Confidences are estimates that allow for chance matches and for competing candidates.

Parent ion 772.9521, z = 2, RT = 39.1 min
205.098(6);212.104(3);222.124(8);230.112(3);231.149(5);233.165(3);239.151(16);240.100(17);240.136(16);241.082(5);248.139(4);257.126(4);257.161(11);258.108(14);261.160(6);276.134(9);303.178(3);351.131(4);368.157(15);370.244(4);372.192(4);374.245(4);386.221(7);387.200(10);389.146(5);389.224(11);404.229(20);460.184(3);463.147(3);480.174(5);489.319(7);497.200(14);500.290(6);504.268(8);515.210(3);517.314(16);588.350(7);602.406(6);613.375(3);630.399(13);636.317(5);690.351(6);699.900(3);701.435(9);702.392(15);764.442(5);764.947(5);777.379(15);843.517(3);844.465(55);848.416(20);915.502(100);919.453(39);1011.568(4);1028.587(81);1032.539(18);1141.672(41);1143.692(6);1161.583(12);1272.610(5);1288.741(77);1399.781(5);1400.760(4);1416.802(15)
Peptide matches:
#1 KQFLLAAANAITQR 0.99
Modifications: none; Precursor error: +4.0 ppm; Intensity explained: 69%; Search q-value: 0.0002; Observed mass: 1543.890 Da; Residues the ladder does not order: Q13-R14
Marked peaks:
205.098(6) (?);212.104(3) (int(TQ-H2O));222.124(8) (?);230.112(3) (int(TQ));231.149(5) (?);233.165(3) (int(FL-CO));239.151(16) (b2-H2O);240.100(17) (?);240.136(16) (b2-NH3);241.082(5) (?);248.139(4) (int(QF-CO));257.126(4) (int(AAN));257.161(11) (b2);258.108(14) (?);261.160(6) (int(FL));276.134(9) (int(QF));303.178(3) (y2);351.131(4) (?);368.157(15) (?);370.244(4) (?);372.192(4) (?);374.245(4) (int(FLL));386.221(7) (b3-H2O);387.200(10) (b3-NH3);389.146(5) (?);389.224(11) (?);404.229(20) (b3);460.184(3) (?);463.147(3) (?);480.174(5) (?);489.319(7) (a4);497.200(14) (?);500.290(6) (b4-NH3);504.268(8) (?);515.210(3) (?);517.314(16) (b4);588.350(7) (y5);602.406(6) (a5);613.375(3) (b5-NH3);630.399(13) (b5);636.317(5) (?);690.351(6) (?);699.900(3) (y13-H2O 2+);701.435(9) (b6);702.392(15) (y6);764.442(5) (p-NH3 2+);764.947(5) (p-NH3 2+ isotope);777.379(15) (?);843.517(3) (b8);844.465(55) (y8);848.416(20) (?);915.502(100) (y9);919.453(39) (?);1011.568(4) (b10-NH3);1028.587(81) (b10);1032.539(18) (?);1141.672(41) (b11);1143.692(6) (?);1161.583(12) (?);1272.610(5) (?);1288.741(77) (y12);1399.781(5) (y13-NH3);1400.760(4) (?);1416.802(15) (y13)
Looks chimeric with: EQQEIAASWDLEK, 2+, precursor 773.88. Ions: 258.108 b2, 504.268 y4, 515.210 b4, 690.351 y5, 777.379 y6, 848.416 y7, 919.453 y8, 1032.539 y9, 1161.583 y10

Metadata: The sample was obtained from Galleria mellonella. Digestion protease: trypsin. Source instrument: Q Exactive HF.